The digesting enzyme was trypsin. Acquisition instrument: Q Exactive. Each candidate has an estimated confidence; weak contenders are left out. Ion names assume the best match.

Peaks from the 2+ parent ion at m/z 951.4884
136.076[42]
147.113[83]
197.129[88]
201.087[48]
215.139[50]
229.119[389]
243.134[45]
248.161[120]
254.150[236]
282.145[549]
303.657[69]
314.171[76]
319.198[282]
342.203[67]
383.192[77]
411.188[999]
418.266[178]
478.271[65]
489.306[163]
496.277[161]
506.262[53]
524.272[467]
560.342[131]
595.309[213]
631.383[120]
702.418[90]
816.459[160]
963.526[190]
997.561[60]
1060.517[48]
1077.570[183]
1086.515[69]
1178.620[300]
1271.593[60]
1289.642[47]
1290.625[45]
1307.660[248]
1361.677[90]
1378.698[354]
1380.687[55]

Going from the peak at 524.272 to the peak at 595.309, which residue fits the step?
The difference is 71.037, which corresponds to alanine (A), residue mass 71.037.

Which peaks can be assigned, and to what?
147.113 y1 | 201.087 int. AE | 215.139 int. EI-CO | 229.119 int. VE | 243.134 int. EI | 248.161 y2 | 254.150 a3 | 282.145 b3 | 314.171 int. EIA | 319.198 y3 | 342.203 int. VEI | 383.192 a4 | 411.188 b4 | 418.266 y4 | 489.306 y5 | 496.277 a5 | 506.262 b5-H2O | 524.272 b5 | 560.342 y6 | 595.309 b6 | 631.383 y7 | 702.418 y8 | 816.459 y9 | 963.526 y10 | 1077.570 y11 | 1086.515 b10 | 1178.620 y12 | 1271.593 b12 | 1289.642 y13-H2O | 1290.625 y13-NH3 | 1307.660 y13 | 1361.677 y14-NH3 | 1378.698 y14

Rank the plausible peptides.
{"[Gln->pyro-Glu]-QAVEIAETNFNAAAAVATK": "99%"}

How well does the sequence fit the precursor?
The error is +4.8 ppm, given a calculated m/z of 951.4838.

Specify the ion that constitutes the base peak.
The signal at m/z 411.188 corresponds to b4, namely the first 4 residues (QAVE), charge 1+.